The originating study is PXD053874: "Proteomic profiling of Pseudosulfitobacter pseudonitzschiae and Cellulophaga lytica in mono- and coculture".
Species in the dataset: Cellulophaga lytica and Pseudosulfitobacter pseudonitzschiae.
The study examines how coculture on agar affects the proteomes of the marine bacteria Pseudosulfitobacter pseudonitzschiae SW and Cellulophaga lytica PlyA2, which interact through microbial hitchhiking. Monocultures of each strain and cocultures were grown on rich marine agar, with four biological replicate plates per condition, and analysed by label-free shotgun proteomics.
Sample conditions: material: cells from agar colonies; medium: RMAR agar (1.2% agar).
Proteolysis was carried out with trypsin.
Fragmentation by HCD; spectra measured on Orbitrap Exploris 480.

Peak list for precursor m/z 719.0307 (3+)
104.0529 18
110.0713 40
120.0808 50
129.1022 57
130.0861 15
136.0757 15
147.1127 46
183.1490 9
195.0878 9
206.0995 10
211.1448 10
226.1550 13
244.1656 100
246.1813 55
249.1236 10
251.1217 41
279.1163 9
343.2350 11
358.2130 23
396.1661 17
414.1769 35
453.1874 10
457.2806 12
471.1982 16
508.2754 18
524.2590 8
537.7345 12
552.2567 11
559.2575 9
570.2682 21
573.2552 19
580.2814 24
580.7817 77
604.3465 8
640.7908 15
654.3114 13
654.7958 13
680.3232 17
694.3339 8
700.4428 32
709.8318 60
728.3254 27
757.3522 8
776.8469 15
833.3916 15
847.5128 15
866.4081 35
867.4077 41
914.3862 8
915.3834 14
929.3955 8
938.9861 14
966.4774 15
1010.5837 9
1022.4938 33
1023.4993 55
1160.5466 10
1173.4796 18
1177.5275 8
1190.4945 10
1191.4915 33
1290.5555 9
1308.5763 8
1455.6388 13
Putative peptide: MFKETGHENAYFPLFVPK
How sure: 99%
Competing matches: none in contention
PTMs: none | Formula: C103H147N23O26S | Calculated mass: 2154.0608 Da | Cleavages seen: 11 of 17 | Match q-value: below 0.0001 | Neutral mass: 2154.070 Da | Stretches of unproven order: M1-F2, K3-G6, H7-N9
Peak annotations: 104.0529 is M immonium | 110.0713 is H immonium | 120.0808 is F immonium | 129.1022 is y1-H2O+ | 130.0861 is y1-NH3+ | 136.0757 is Y immonium | 147.1127 is y1+ | 183.1490 is internal PL-CO | 195.0878 is internal GH | 211.1448 is internal PL | 226.1550 is y2-H2O+ | 244.1656 is y2+ | 251.1217 is a2+ | 279.1163 is b2+ | 343.2350 is y3+ | 358.2130 is internal FPL | 457.2806 is internal PLFV | 537.7345 is b9++ | 573.2552 is b10++ | 654.7958 is b11++ | 694.3339 is b6+ | 700.4428 is y6+ | 728.3254 is b12++ | 776.8469 is b13++ | 833.3916 is b14++ | 847.5128 is y7+ | 866.4081 is y15-NH3++ | 938.9861 is y16++ | 1010.5837 is y8+ | 1290.5555 is b11-H2O+ | 1308.5763 is b11+ | 1455.6388 is b12+
Further peaks fit a co-eluting peptide: EFHGVWGDFDVK, charge 2, m/z 718.34; its peaks: 246.1813 is y2+ | 414.1769 is b3+ | 471.1982 is b4+ | 508.2754 is y4+ | 570.2682 is b5+ | 680.3232 is y6+ | 1022.4938 is y9+ | 1190.4945 is b10+